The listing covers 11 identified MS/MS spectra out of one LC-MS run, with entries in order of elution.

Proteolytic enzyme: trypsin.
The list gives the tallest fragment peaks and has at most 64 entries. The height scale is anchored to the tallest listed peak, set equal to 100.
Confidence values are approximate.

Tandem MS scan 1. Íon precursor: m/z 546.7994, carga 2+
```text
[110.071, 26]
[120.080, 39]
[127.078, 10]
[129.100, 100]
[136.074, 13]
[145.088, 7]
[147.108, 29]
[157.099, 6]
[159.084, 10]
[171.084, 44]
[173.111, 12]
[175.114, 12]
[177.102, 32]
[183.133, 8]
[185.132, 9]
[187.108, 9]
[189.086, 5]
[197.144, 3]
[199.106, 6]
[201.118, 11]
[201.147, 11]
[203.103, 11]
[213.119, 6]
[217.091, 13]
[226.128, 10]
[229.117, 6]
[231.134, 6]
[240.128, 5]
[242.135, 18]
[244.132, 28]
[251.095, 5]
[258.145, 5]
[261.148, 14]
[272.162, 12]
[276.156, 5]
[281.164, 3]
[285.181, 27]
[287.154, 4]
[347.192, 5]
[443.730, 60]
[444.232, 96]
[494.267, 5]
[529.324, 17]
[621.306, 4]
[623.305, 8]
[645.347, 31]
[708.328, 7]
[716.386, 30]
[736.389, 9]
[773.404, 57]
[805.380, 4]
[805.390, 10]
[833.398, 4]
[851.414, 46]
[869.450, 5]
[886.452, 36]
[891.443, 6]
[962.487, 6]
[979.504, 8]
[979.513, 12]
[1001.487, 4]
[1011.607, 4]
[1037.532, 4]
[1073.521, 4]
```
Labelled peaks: 276.16: y2 +EK, 347.19: y3 +A, 494.27: y4 +F, 623.31: y5 +E, 736.39: y6 +I, 851.41: y7 +D, 979.51: y8 +K, 258.15: y2-H2O, 833.40: y7-H2O, 962.49: y8-NH3, 120.08: imm F
Call: LKDIEFAEK
Confidence in the match: 0.90
Order taken from the database: E8-K9

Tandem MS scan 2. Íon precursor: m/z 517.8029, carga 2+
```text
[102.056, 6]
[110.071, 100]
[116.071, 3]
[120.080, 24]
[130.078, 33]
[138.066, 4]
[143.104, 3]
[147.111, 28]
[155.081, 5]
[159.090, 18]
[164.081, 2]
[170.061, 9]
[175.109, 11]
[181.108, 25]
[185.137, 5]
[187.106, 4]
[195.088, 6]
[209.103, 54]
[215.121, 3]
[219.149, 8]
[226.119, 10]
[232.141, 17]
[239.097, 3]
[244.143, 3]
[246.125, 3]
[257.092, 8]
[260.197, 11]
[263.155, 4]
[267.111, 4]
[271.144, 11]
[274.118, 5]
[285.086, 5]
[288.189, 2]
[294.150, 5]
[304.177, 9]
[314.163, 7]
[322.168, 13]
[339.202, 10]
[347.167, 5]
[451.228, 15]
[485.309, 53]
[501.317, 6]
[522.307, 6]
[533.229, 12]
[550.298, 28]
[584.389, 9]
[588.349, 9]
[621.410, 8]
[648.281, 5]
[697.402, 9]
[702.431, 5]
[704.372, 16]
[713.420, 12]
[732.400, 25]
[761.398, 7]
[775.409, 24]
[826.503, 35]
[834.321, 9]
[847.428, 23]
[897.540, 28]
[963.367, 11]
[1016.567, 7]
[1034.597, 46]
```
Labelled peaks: 147.11: y1 +K, 260.20: y2 +I, 485.31: y5 +PGA, 713.42: y7 +EV, 826.50: y8 +I, 897.54: y9 +A, 209.10: b2 +HA, 451.23: b4 +IE, 550.30: b5 +V, 704.37: b7 +PG, 775.41: b8 +A, 304.18: b3-H2O, 181.11: a2, 1034.60: precursor, 155.08: PG internal, 226.12: PGA internal, 339.20: PGAI internal, 102.06: imm E, 110.07: imm H
Call: HAIEVPGAIK
Confidence in the match: 0.99
Order taken from the database: P6-G7

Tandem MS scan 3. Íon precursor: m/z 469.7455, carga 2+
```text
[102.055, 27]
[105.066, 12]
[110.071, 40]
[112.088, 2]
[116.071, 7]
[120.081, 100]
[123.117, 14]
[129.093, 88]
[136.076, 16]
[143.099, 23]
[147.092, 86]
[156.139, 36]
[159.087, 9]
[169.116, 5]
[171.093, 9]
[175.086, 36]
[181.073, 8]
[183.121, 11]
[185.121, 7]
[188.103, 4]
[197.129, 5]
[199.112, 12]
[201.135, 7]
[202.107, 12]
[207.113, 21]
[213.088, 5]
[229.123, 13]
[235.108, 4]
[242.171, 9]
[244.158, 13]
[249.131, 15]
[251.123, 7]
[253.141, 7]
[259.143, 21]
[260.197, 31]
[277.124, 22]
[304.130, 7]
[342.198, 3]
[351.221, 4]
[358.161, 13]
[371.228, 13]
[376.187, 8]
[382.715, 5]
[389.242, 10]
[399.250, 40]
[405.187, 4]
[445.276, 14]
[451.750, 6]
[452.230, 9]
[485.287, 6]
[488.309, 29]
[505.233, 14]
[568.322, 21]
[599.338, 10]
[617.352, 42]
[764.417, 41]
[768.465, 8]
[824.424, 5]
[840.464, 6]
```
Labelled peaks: 260.20: y2 +IK, 389.24: y3 +E, 488.31: y4 +V, 617.35: y5 +E, 764.42: y6 +F, 382.72: y6++, 371.23: y3-H2O, 599.34: y5-H2O, 304.13: b3-H2O, 358.16: EVE internal, 376.19: FEV internal, 505.23: FEVE internal, 102.06: imm E, 120.08: imm F
Call: SSFEVEIK
Confidence in the match: 0.98
Order taken from the database: I7-K8

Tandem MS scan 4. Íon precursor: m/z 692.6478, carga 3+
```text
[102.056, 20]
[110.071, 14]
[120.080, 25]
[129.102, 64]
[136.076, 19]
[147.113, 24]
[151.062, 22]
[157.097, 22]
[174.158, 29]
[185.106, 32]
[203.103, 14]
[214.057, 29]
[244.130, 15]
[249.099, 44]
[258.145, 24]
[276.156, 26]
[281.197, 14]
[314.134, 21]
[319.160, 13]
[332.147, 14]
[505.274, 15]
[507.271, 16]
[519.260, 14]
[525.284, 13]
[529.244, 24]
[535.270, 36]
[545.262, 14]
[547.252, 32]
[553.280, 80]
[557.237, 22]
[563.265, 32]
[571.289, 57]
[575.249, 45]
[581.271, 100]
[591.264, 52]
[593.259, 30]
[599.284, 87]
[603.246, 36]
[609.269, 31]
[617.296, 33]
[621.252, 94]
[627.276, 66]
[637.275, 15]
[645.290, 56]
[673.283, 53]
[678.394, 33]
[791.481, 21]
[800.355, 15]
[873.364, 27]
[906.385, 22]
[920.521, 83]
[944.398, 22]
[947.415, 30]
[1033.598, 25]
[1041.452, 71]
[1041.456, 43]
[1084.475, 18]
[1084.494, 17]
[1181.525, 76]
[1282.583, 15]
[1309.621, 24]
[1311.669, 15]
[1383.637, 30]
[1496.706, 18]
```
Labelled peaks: 147.11: y1 +K, 276.16: y2 +E, 800.36: y6, 947.42: y7 +F, 1084.48: y8 +H, 1181.53: y9 +P, 591.26: y9++, 1282.58: y10 +T, 1383.64: y11 +T, 1496.71: y12 +I, 129.10: y1-H2O, 258.15: y2-H2O, 102.06: imm E, 110.07: imm H, 120.08: imm F
Call: TM[Oxidation]TTEITTPHFDFFDEK
Confidence in the match: 0.98
Order taken from the database: T1-E5, D12-D15

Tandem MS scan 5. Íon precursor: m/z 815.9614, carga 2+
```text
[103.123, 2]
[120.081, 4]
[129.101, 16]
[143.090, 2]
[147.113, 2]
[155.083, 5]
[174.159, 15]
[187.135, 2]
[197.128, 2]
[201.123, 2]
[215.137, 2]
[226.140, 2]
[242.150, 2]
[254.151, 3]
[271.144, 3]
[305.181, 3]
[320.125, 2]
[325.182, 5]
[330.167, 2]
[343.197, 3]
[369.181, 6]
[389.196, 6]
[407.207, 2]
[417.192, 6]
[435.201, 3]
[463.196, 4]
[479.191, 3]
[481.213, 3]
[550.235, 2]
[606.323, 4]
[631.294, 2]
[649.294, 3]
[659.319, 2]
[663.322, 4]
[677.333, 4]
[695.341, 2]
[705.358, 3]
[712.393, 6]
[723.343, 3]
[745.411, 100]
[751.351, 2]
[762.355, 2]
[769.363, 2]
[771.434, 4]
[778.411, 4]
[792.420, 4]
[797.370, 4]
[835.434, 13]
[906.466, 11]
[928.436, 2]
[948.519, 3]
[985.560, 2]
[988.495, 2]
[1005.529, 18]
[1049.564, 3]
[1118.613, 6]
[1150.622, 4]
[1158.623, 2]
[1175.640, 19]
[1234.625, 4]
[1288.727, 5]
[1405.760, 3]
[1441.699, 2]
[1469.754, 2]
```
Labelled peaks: 606.32: y6, 792.42: y8 +SV, 906.47: y9 +N, 1005.53: y10 +V, 1118.61: y11 +I, 1175.64: y12 +G, 1288.73: y13 +L, 242.15: b3 +GAL, 343.20: b4 +T, 988.50: y10-NH3, 1158.62: y12-NH3, 325.18: b4-H2O
Call: GALTLGIVNSVGSSISR
Confidence in the match: 0.99
Order taken from the database: G1-L3, S10-V11, G12-R17

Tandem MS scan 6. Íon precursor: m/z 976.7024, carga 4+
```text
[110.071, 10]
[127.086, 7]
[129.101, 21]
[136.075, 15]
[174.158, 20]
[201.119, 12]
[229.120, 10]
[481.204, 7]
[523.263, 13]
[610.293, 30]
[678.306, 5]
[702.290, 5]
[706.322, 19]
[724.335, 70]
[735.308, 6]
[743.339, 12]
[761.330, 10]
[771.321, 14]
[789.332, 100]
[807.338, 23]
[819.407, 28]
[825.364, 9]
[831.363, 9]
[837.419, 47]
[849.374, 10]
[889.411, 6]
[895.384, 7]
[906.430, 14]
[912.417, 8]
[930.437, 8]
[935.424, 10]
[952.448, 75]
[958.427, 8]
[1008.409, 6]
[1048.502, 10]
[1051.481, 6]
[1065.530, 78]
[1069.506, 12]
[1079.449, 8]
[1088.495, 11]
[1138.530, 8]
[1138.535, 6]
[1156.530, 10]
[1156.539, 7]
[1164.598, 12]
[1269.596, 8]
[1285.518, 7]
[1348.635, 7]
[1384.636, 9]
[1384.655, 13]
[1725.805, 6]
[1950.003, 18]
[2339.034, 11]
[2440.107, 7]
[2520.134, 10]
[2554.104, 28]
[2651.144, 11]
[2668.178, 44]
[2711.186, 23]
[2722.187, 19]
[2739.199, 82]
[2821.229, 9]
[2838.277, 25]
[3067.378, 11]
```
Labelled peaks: 523.26: y4, 610.29: y5 +S, 724.34: y6 +N, 837.42: y7 +I, 952.45: y8 +D, 1065.53: y9 +L, 1164.60: y10 +V, 2520.13: y22, 706.32: b7, 819.41: b8 +I, 906.43: b9 +S, 1069.51: b10 +Y, 1156.54: b11 +S, 1384.66: b13 +LD, 1088.50: b20++, 2339.03: b21 +Y, 2440.11: b22 +T, 3067.38: b28, 935.42: y8-NH3, 1048.50: y9-NH3, 889.41: b9-NH3, 1051.48: b10-H2O, 1138.53: b11-H2O, 2651.14: b24-H2O, 2722.19: b25-H2O, 2821.23: b26-H2O, 127.09: a2, 229.12: LD internal, 110.07: imm H, 136.08: imm Y
Call: GPSQAQHISYSLDGGYTFEHYTDNAVLDINSSNFR
Confidence in the match: 0.90
Order taken from the database: G1-H7, L12-D13, G14-H20, D23-A25, S32-R35

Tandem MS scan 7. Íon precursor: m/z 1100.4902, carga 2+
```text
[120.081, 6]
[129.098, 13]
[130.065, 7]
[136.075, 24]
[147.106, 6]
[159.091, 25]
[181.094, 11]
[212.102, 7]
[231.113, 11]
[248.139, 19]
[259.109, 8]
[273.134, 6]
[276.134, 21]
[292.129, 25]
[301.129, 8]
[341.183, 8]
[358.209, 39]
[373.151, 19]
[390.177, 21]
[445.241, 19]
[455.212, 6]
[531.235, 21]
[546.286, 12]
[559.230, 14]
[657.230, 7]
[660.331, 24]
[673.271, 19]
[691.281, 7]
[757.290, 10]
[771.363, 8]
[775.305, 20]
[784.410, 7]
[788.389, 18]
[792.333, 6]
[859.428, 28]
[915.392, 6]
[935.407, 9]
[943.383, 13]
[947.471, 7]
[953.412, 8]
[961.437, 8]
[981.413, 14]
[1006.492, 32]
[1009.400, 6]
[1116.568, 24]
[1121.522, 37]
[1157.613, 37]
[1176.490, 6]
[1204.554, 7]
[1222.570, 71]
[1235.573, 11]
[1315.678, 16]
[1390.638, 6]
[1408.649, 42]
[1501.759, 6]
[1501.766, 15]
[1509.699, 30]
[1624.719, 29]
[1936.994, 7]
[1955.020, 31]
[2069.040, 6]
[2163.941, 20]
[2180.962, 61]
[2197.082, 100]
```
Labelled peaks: 358.21: y3 +PNK, 445.24: y4 +S, 546.29: y5 +T, 660.33: y6 +N, 788.39: y7 +Q, 859.43: y8 +A, 1006.49: y9 +F, 1121.52: y10 +D, 1222.57: y11 +T, 1408.65: y12 +W, 1509.70: y13 +T, 1624.72: y14 +D, 276.13: b2 +QF, 390.18: b3 +N, 691.28: b5 +WD, 792.33: b6 +T, 341.18: y3-NH3, 771.36: y7-NH3, 1204.55: y11-H2O, 1390.64: y12-H2O, 259.11: b2-NH3, 373.15: b3-NH3, 559.23: b4-NH3, 673.27: b5-H2O, 775.31: b6-NH3, 248.14: a2, 212.10: PN internal, 273.13: NW-CO internal, 301.13: NW internal, 120.08: imm F, 159.09: imm W
Call: QFNWDTWTDFAQNTSPNK
Confidence in the match: 0.99
Order taken from the database: Q1-F2, P16-K18

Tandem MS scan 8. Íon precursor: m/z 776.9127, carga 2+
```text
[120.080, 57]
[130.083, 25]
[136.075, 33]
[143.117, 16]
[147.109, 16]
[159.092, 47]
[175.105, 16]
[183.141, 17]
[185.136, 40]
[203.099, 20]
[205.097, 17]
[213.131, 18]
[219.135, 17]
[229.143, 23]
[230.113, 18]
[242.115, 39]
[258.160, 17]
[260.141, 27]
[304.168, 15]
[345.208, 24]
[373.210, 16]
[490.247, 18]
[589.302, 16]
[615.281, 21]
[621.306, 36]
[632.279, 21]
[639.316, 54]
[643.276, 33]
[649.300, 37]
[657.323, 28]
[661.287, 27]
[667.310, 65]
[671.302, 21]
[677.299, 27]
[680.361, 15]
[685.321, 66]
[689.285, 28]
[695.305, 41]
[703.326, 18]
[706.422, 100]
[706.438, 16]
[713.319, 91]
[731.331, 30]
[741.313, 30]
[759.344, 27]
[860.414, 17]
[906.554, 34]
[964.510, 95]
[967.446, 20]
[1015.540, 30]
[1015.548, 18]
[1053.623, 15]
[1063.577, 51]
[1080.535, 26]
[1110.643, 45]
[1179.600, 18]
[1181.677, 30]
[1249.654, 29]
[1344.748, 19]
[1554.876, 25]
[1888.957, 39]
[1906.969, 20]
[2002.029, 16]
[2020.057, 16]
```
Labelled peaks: 680.36: y6, 964.51: y9 +GNL, 1063.58: y10 +V, 1249.65: y11 +W, 205.10: b2 +FG, 304.17: b3 +V, 490.25: b4 +W, 120.08: imm F, 159.09: imm W
Call: FGVWVGNLAFDTVK
Confidence in the match: 0.90
Order taken from the database: F1-G2, G6-L8, A9-K14

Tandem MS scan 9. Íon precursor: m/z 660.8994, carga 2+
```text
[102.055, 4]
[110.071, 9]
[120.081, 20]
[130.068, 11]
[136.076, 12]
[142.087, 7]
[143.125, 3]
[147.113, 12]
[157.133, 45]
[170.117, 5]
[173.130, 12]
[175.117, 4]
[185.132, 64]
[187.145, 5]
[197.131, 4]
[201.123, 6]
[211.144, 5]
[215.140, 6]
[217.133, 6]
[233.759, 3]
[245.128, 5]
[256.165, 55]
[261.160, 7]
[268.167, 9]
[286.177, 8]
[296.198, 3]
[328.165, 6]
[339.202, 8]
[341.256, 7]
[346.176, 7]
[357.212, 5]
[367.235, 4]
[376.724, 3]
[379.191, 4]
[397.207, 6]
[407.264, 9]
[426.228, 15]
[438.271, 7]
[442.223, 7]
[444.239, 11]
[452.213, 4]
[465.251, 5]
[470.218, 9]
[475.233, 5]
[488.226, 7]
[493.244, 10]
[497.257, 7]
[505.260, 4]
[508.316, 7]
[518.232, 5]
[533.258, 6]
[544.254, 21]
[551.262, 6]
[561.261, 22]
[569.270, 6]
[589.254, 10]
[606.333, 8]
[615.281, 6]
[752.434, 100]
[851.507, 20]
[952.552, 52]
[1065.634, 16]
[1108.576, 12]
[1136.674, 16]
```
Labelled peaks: 147.11: y1 +K, 407.26: y3 +FL, 508.32: y4 +T, 752.43: y6 +PF, 376.72: y6++, 851.51: y7 +V, 952.55: y8 +T, 1065.63: y9 +I, 1136.67: y10 +A, 185.13: b2 +LA, 256.17: b3 +A, 157.13: a2, 173.13: TV-CO internal, 187.15: IT-CO internal, 201.12: TV internal, 215.14: IT internal, 217.13: PF-CO internal, 245.13: PF internal, 261.16: FL internal, 268.17: AIT-H2O internal, 286.18: AIT internal, 328.17: PFT-H2O internal, 346.18: PFT internal, 357.21: AAIT internal, 493.24: PFTF internal, 606.33: PFTFL internal, 120.08: imm F
Call: LAAITVPFTFLK
Confidence in the match: 0.99
Order taken from the database: L1-A2, P7-F8, F10-L11

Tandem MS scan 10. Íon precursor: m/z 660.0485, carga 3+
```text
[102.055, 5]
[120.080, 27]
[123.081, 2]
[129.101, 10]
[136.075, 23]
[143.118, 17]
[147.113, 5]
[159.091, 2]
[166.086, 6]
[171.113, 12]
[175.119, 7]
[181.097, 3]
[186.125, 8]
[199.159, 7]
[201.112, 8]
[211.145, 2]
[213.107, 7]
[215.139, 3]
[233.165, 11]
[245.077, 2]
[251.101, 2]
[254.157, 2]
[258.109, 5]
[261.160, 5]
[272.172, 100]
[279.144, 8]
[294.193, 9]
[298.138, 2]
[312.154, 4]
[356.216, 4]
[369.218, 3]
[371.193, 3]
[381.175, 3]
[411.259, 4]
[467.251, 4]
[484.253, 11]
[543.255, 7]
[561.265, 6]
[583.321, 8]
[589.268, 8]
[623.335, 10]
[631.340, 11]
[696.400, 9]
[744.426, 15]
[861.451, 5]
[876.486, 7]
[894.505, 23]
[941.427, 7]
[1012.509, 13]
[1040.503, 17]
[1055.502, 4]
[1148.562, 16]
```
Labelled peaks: 175.12: y1 +R, 272.17: y2 +P, 484.25: y4 +PD, 583.32: y5 +V, 696.40: y6 +L, 894.51: y8 +PT, 261.16: b2 +LF, 631.34: b5 +QEL, 744.43: b6 +L, 876.49: y8-H2O, 233.17: a2, 215.14: TL internal, 258.11: QE internal, 312.15: VPD internal, 356.22: ELL internal, 371.19: QEL internal, 411.26: PTLV internal, 102.06: imm E, 120.08: imm F
Call: LFQELLLLNPTLVPDPR
Confidence in the match: 0.99
Order taken from the database: L1-F2, Q3-L5, L7-N9, P10-T11, P14-D15

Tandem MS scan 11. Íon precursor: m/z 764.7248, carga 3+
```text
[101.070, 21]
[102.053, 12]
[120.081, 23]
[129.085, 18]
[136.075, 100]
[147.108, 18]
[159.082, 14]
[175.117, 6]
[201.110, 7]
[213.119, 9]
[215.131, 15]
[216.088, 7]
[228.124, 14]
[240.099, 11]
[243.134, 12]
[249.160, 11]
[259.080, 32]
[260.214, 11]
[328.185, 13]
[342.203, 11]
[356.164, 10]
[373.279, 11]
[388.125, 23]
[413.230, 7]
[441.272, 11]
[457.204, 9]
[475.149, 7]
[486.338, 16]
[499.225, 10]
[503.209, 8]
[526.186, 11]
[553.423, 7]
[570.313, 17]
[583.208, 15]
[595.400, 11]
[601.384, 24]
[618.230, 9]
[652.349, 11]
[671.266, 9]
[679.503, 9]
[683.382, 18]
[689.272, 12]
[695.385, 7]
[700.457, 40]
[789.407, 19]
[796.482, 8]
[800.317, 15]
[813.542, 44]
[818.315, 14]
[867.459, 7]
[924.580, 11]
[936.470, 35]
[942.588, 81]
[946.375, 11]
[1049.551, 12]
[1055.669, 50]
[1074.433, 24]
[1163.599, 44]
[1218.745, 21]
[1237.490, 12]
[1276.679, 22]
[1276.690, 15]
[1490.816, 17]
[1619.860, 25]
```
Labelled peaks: 373.28: y3 +LIK, 601.38: y5 +DL, 700.46: y6 +V, 813.54: y7 +L, 942.59: y8 +E, 1055.67: y9 +I, 1218.75: y10 +Y, 503.21: b5, 618.23: b6 +D, 689.27: b7 +A, 818.32: b8 +E, 946.38: b9 +Q, 1074.43: b10 +Q, 1237.49: b11 +Y, 924.58: y8-H2O, 671.27: b7-H2O, 800.32: b8-H2O, 243.13: IE internal, 328.19: LVD internal, 342.20: ELV internal, 441.27: LVDL internal, 457.20: AEQQ internal, 101.07: imm Q, 136.08: imm Y
Call: GTSQEDAEQQYIELVDLLIK
Confidence in the match: 0.99
Order taken from the database: G1-E5, D16-L17, L18-K20